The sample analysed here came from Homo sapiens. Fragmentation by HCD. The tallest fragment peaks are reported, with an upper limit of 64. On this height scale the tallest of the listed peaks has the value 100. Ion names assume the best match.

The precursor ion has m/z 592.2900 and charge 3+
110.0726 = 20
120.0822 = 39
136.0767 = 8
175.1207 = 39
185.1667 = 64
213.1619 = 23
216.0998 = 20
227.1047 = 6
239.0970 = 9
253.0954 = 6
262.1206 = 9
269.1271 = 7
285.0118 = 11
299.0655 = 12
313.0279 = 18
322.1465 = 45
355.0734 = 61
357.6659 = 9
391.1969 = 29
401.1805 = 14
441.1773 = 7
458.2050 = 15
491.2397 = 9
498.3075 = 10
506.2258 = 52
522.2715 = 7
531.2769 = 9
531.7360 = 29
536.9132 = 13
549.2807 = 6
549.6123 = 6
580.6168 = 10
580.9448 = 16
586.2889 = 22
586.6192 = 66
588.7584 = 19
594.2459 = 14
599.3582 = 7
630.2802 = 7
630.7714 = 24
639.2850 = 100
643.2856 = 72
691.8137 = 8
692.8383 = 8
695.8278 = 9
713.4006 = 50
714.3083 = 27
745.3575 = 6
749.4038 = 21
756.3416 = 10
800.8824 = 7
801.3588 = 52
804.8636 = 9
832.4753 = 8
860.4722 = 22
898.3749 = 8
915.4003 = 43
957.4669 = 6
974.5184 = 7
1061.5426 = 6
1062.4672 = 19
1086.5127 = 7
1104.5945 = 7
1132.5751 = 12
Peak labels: [(110.0726, "H immonium"), (120.0822, "F immonium"), (175.1207, "y1"), (185.1667, "internal VI-CO"), (213.1619, "internal VI"), (216.0998, "internal TN"), (253.0954, "internal HD"), (262.1206, "internal NF"), (269.1271, "b2-NH3"), (322.1465, "y5(2+)"), (357.6659, "y6(2+)"), (391.1969, "y3"), (401.1805, "y7(2+)"), (458.2050, "y8(2+)"), (498.3075, "b4"), (506.2258, "y4"), (522.2715, "b9-H2O(2+)"), (531.2769, "b9(2+)"), (531.7360, "y9(2+)"), (549.2807, "y14(3+)"), (549.6123, "y14(3+)+i"), (586.2889, "precursor-H2O(3+)"), (586.6192, "precursor-NH3(3+)"), (588.7584, "y10(2+)"), (599.3582, "b5"), (630.2802, "y11-H2O(2+)"), (630.7714, "y11-NH3(2+)"), (639.2850, "y11(2+)"), (643.2856, "y5"), (692.8383, "b12(2+)"), (695.8278, "y12(2+)"), (713.4006, "b6"), (745.3575, "y13(2+)"), (800.8824, "b14(2+)"), (801.3588, "y7"), (832.4753, "a7"), (860.4722, "b7"), (898.3749, "y8-NH3"), (915.4003, "y8"), (974.5184, "b8"), (1061.5426, "b9"), (1062.4672, "y9"), (1104.5945, "a10"), (1132.5751, "b10")]
Leading candidate: [+42.0106]-SRVITNFNSAHDTDR, probability 0.99
Mods: acetylation on the N-terminus | Species: Homo sapiens | Neutral mass: 1773.848 Da | Order taken from the database: T13-D14